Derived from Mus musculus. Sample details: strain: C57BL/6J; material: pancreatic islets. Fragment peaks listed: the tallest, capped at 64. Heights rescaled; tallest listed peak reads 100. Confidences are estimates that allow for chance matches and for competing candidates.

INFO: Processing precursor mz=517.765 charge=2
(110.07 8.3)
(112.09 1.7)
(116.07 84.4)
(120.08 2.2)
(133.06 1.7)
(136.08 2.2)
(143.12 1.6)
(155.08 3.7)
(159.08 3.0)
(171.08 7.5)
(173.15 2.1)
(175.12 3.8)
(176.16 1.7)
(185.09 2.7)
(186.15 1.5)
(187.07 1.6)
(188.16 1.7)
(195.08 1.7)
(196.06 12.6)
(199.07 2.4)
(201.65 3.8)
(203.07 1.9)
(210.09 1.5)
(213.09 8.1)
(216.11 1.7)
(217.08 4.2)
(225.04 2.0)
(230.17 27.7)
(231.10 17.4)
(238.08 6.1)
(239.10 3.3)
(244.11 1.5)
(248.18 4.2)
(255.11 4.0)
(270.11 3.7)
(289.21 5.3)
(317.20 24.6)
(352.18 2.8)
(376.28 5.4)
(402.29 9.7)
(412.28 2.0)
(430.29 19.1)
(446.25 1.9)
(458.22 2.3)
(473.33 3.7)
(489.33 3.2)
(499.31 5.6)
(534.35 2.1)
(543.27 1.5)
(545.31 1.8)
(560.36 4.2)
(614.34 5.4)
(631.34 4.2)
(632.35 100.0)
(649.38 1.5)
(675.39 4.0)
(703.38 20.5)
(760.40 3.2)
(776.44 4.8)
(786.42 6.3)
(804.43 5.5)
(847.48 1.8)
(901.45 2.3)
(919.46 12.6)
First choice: [+229.1629]-SISN[+0.9840]ATDP (confidence 99%)
Modified residues: a TMT 6/10/11-plex tag on the N-terminus and deamidation on N4
Calculated mass: 1033.5131 Da
Matched intensity: 75%
From protein: Metalloproteinase inhibitor 3 (Timp3, P39876)
Taxon: Mus musculus
Fragment assignments:
* 116.07 = y1
* 159.08 = int N[+0.9840]A-CO
* 187.07 = int N[+0.9840]A
* 199.07 = int TD-H2O
* 203.07 = int SN[+0.9840]
* 213.09 = y2-H2O
* 217.08 = int TD
* 230.17 = cleaved tag
* 231.10 = y2
* 289.21 = a1
* 317.20 = b1
* 402.29 = a2
* 412.28 = b2-H2O
* 430.29 = b2
* 489.33 = a3
* 499.31 = b3-H2O
* 614.34 = b4-H2O
* 632.35 = b4
* 675.39 = a5
* 703.38 = b5
* 776.44 = a6
* 786.42 = b6-H2O
* 804.43 = b6
* 901.45 = b7-H2O
* 919.46 = b7